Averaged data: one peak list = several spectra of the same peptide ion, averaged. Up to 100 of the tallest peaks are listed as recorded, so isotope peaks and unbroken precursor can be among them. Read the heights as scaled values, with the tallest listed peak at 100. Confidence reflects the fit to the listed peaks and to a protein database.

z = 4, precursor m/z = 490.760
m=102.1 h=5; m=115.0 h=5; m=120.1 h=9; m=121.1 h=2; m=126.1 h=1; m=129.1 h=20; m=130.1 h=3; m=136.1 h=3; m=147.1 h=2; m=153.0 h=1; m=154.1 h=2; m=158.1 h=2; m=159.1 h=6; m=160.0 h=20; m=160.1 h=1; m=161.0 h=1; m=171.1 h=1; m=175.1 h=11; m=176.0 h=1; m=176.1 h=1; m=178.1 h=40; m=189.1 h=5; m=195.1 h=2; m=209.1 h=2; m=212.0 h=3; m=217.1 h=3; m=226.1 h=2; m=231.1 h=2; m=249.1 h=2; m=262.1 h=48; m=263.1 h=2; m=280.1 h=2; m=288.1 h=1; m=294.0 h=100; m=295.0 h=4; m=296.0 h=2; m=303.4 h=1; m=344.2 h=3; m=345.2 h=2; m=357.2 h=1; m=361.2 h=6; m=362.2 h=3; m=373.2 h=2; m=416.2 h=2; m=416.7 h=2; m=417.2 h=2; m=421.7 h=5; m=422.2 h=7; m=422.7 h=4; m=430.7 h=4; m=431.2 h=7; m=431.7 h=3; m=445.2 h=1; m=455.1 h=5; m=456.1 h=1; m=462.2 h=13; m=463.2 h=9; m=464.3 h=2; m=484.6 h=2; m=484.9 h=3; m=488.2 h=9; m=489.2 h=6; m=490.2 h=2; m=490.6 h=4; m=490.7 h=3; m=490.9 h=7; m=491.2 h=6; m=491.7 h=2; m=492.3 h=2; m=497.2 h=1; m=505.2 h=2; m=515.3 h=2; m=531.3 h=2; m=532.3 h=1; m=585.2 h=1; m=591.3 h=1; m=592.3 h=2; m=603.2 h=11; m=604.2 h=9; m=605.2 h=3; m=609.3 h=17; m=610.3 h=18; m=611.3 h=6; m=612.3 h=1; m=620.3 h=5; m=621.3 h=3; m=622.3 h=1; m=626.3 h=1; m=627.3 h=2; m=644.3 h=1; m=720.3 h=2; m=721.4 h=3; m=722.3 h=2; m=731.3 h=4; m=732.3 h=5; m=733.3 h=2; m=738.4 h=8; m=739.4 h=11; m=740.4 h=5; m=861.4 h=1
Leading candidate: VQSM(+15.99)PEINDADKTVKLR [0.90]
Mods: oxidation on M4; Chemical formula: C82H142N24O29S; Backbone bonds with an ion: 3 of 16; Order not fixed by the main ion series: V1-M4, P5-V14, K15-L16
Peak labels: 175.1 -> y1, 416.2 -> y3, 462.2 -> b4

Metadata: organism=Escherichia coli. Fragmented by HCD. The fragment scans are low resolution (about ±0.5 m/z).